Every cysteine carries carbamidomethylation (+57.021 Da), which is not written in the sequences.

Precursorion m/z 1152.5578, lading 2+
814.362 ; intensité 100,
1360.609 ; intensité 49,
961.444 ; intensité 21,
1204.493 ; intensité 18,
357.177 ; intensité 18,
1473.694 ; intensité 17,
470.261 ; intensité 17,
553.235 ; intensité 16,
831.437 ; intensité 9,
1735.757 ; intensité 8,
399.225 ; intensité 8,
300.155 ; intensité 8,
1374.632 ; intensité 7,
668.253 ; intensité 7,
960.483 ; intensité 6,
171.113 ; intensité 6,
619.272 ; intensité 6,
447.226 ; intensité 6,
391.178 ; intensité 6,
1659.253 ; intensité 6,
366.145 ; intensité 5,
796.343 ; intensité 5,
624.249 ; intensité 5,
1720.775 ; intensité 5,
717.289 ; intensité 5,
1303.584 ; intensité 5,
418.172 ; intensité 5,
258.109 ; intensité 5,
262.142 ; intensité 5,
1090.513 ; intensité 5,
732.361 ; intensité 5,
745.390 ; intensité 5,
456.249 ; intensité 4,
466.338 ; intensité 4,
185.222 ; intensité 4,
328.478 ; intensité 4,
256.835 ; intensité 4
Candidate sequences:
- AVIDAVDFIGVNEFPYYEDK (99%)
PTMs: none | Elemental formula: C108H154N22O34 | Calculated monoisotopic mass: 2303.0998 Da | Share of listed intensity explained: 65% | Precursor neutral mass: 2303.101 Da | Order taken from the database: A1-V2, I3-D4, D7-F8, V11-E13, P15-Y17, D19-K20
Marked peaks:
814.362 ; intensité 100 "y6",
1360.609 ; intensité 49 "y11",
961.444 ; intensité 21 "y7",
1204.493 ; intensité 18 "none",
357.177 ; intensité 18 "none",
1473.694 ; intensité 17 "y12",
470.261 ; intensité 17 "b5",
553.235 ; intensité 16 "none",
831.437 ; intensité 9 "b8",
1735.757 ; intensité 8 "y14",
399.225 ; intensité 8 "b4",
300.155 ; intensité 8 "internal-IDA",
1374.632 ; intensité 7 "none",
668.253 ; intensité 7 "internal-PYYED",
960.483 ; intensité 6 "none",
171.113 ; intensité 6 "b2",
619.272 ; intensité 6 "none",
447.226 ; intensité 6 "none",
391.178 ; intensité 6 "y3",
1659.253 ; intensité 6 "none",
366.145 ; intensité 5 "none",
796.343 ; intensité 5 "y6-18",
624.249 ; intensité 5 "none",
1720.775 ; intensité 5 "none",
717.289 ; intensité 5 "none",
1303.584 ; intensité 5 "y10",
418.172 ; intensité 5 "none",
258.109 ; intensité 5 "none",
262.142 ; intensité 5 "y2",
1090.513 ; intensité 5 "none",
732.361 ; intensité 5 "none",
745.390 ; intensité 5 "none",
456.249 ; intensité 4 "none",
466.338 ; intensité 4 "none",
185.222 ; intensité 4 "none",
328.478 ; intensité 4 "none",
256.835 ; intensité 4 "none"

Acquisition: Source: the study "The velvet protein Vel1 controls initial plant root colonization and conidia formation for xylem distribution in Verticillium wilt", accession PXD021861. The material is from Verticillium dahliae JR2. Experimental condition: strain: JR2; material: mycelium; medium: potato dextrose medium; time: 72 h growth; extract: GFP-Trap affinity pull-down. Enzymatic digestion was performed using trypsin. Measurements were performed with Q Exactive HF as the instrument. Where isotope peaks gave a fragment's charge, it was converted to its singly charged m/z.